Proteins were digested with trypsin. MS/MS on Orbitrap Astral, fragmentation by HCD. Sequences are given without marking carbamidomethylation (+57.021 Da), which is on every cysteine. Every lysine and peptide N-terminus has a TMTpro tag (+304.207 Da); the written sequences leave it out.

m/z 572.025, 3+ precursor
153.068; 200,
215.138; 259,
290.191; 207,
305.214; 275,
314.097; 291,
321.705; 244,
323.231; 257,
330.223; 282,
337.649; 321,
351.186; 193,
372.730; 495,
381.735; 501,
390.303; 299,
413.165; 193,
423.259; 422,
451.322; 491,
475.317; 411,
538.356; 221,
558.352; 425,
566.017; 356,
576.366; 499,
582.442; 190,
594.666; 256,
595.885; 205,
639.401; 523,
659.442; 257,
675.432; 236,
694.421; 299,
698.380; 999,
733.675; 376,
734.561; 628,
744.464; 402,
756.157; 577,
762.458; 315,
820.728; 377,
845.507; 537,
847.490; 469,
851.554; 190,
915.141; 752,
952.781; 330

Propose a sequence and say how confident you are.
LASVSTVLTSK
Confidence in the match: 99%

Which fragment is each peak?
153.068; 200 none,
215.138; 259 none,
290.191; 207 none,
305.214; 275 intact tag,
314.097; 291 none,
321.705; 244 none,
323.231; 257 none,
330.223; 282 none,
337.649; 321 none,
351.186; 193 none,
372.730; 495 none,
381.735; 501 none,
390.303; 299 a1,
413.165; 193 none,
423.259; 422 none,
451.322; 491 y1,
475.317; 411 none,
538.356; 221 y2,
558.352; 425 b3-H2O,
566.017; 356 p-H2O^3,
576.366; 499 b3,
582.442; 190 none,
594.666; 256 none,
595.885; 205 none,
639.401; 523 y3,
659.442; 257 none,
675.432; 236 b4,
694.421; 299 none,
698.380; 999 none,
733.675; 376 none,
734.561; 628 none,
744.464; 402 b5-H2O,
756.157; 577 none,
762.458; 315 b5,
820.728; 377 none,
845.507; 537 b6-H2O,
847.490; 469 none,
851.554; 190 y5,
915.141; 752 none,
952.781; 330 none